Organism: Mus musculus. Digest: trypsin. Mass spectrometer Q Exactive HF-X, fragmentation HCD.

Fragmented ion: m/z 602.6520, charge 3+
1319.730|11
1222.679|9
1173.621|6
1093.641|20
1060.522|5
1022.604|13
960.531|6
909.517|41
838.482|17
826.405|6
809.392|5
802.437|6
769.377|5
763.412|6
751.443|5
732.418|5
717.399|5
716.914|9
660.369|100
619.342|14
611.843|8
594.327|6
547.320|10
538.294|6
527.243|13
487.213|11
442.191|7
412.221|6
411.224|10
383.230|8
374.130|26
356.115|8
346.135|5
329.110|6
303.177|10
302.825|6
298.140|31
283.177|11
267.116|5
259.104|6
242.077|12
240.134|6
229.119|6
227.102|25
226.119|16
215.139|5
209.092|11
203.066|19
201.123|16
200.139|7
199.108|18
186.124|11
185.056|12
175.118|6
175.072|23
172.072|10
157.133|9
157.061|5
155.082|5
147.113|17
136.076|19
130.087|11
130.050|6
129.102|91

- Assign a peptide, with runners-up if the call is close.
  DSGNIPEAIASYRTALK
Certainty: 0.99

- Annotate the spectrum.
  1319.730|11 y12+
1222.679|9 y11+
1173.621|6 ?
1093.641|20 y10+
1060.522|5 ?
1022.604|13 y9+
960.531|6 ?
909.517|41 y8+
838.482|17 y7+
826.405|6 ?
809.392|5 ?
802.437|6 y15++
769.377|5 ?
763.412|6 ?
751.443|5 y6+
732.418|5 ?
717.399|5 ?
716.914|9 y13++
660.369|100 y12++
619.342|14 ?
611.843|8 y11++
594.327|6 ?
547.320|10 y10++
538.294|6 ?
527.243|13 ?
487.213|11 b5+
442.191|7 ?
412.221|6 ?
411.224|10 y7-NH3++
383.230|8 ?
374.130|26 b4+
356.115|8 b4-H2O+
346.135|5 a4+
329.110|6 ?
303.177|10 ?
302.825|6 ?
298.140|31 int PEA
283.177|11 ?
267.116|5 ?
259.104|6 int SGN
242.077|12 b3-H2O+
240.134|6 ?
229.119|6 ?
227.102|25 int PE
226.119|16 ?
215.139|5 ?
209.092|11 int PE-H2O
203.066|19 b2+
201.123|16 ?
200.139|7 ?
199.108|18 int PE-CO
186.124|11 ?
185.056|12 b2-H2O+
175.118|6 ?
175.072|23 a2+
172.072|10 int GN
157.133|9 ?
157.061|5 ?
155.082|5 ?
147.113|17 y1+
136.076|19 Y immonium
130.087|11 y1-NH3+
130.050|6 ?
129.102|91 y1-H2O+